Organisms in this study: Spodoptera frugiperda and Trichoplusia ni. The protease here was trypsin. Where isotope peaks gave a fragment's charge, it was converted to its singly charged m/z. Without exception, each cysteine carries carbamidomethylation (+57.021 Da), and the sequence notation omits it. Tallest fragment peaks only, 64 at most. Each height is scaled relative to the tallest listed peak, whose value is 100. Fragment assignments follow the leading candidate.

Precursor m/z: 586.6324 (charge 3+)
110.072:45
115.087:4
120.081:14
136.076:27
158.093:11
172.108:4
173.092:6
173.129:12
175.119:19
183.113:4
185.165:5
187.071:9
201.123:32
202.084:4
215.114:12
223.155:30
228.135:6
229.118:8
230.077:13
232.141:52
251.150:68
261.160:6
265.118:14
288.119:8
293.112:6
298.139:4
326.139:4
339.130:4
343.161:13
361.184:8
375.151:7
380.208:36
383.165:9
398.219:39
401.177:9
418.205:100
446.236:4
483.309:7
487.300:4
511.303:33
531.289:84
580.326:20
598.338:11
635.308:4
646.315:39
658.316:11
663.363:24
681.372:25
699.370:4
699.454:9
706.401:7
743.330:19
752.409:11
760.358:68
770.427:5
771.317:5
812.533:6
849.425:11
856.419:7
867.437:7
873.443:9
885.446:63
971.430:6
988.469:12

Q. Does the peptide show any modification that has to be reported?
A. No, nothing to report.

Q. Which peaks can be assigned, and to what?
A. 175.12 (y1), 232.14 (y2), 361.18 (y3), 418.21 (y4), 531.29 (y5), 646.32 (y6), 760.36 (y7), 873.44 (y8), 988.47 (y9), 251.15 (b2), 398.22 (b3), 511.30 (b4), 598.34 (b5), 770.43 (b7), 885.45 (b8), 158.09 (y1-NH3), 215.11 (y2-NH3), 401.18 (y4-NH3), 743.33 (y7-NH3), 856.42 (y8-NH3), 380.21 (b3-H2O), 580.33 (b5-H2O), 681.37 (b6-H2O), 752.41 (b7-H2O), 867.44 (b8-H2O), 223.16 (a2), 483.31 (a4), 173.09 (internal TA), 173.13 (internal LS-CO), 183.11 (internal LS-H2O), 187.07 (internal AD), 201.12 (internal LS), 202.08 (internal ND-CO), 228.14 (internal IN), 229.12 (internal DI), 230.08 (internal ND), 261.16 (internal LF), 288.12 (internal TAD), 343.16 (internal DIN), 375.15 (internal STAD), 110.07 (immonium H), 120.08 (immonium F)

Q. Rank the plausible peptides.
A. HLFLSTADINDIGEGR, probability 0.99

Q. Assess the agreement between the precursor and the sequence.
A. The m/z calculates to 586.6321, so the error is +0.5 ppm.